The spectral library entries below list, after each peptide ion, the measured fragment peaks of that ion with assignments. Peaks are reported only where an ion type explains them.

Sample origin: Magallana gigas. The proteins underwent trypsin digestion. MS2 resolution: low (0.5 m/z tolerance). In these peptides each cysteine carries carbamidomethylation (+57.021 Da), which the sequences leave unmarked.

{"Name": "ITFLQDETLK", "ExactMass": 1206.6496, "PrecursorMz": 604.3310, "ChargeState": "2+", "ms2": [[215.17,12,"b2+"],[362.24,8,"b3+"],[447.35,10,"a4+"],[475.31,12,"b4+"],[490.33,15,"y4+"],[497.30,61,"y8++"],[586.31,24,"b5-NH3+"],[595.44,75,"p-H2O++"],[701.36,10,"b6-NH3+"],[718.39,12,"b6+"],[719.49,7,"b6+ isotope"],[733.34,62,"y6+"],[846.42,35,"y7+"],[993.48,100,"y8+"],[994.47,27,"y8+ isotope"],[1094.53,12,"y9+"]]}
Estimated confidence: 0.99

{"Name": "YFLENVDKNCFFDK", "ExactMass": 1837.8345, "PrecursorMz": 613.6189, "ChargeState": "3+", "ms2": [[283.24,11,"a2+"],[311.25,8,"b2+"],[708.59,16,"y11++"],[765.13,100,"y12++"],[838.63,12,"y13++"]]}
Estimated confidence: 0.99

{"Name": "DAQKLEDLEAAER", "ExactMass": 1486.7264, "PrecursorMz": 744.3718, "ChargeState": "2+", "ms2": [[315.17,9,"b3+"],[443.30,8,"b4+"],[446.25,23,"y4+"],[538.21,18,"b5-H2O+"],[556.29,24,"b5+"],[557.33,11,"b5+ isotope"],[575.16,16,"y5+"],[587.46,42,"y10++"],[651.45,19,"y11++"],[685.35,15,"b6+"],[686.88,70,"y12++"],[688.32,63,"y6+"],[689.31,15,"y6+ isotope"],[735.10,71,"p-H2O++"],[800.34,33,"b7+"],[801.44,7,"b7+ isotope"],[803.38,42,"y7+"],[804.38,13,"y7+ isotope"],[914.39,12,"y8-H2O+"],[932.37,100,"y8+"],[933.40,39,"y8+ isotope"],[1042.44,7,"b9+"],[1045.44,94,"y9+"],[1046.40,40,"y9+ isotope"],[1173.55,16,"y10+"],[1174.51,12,"y10+ isotope"]]}
Estimated confidence: 0.99

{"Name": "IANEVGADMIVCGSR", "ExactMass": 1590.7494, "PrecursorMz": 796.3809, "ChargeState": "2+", "ms2": [[319.15,10,"y3+"],[428.23,14,"b4+"],[479.23,39,"y4+"],[480.20,8,"y4+ isotope"],[527.23,22,"b5+"],[567.22,6,"b6-NH3+"],[578.24,45,"y5+"],[579.21,11,"y5+ isotope"],[638.36,11,"b7-NH3+ or y12-H2O++"],[691.37,17,"y6+"],[692.47,6,"y6+ isotope"],[695.39,6,"y13-H2O++"],[704.55,13,"y13++"],[770.24,10,"b8+"],[787.59,44,"p-H2O++"],[822.39,17,"y7+"],[823.36,6,"y7+ isotope"],[901.45,7,"b9+"],[937.41,25,"y8+"],[938.38,16,"y8+ isotope"],[991.35,7,"y9-NH3+"],[997.39,11,"b10-NH3+"],[998.45,7,"b10-NH3+ isotope"],[1008.31,18,"y9+"],[1009.42,9,"y9+ isotope"],[1014.38,16,"b10+"],[1015.44,11,"b10+ isotope"],[1065.39,100,"y10+"],[1066.40,56,"y10+ isotope"],[1113.47,17,"b11+"],[1114.48,10,"b11+ isotope"],[1164.46,24,"y11+"],[1165.48,12,"y11+ isotope"],[1273.55,7,"b12+"]]}
Estimated confidence: 0.99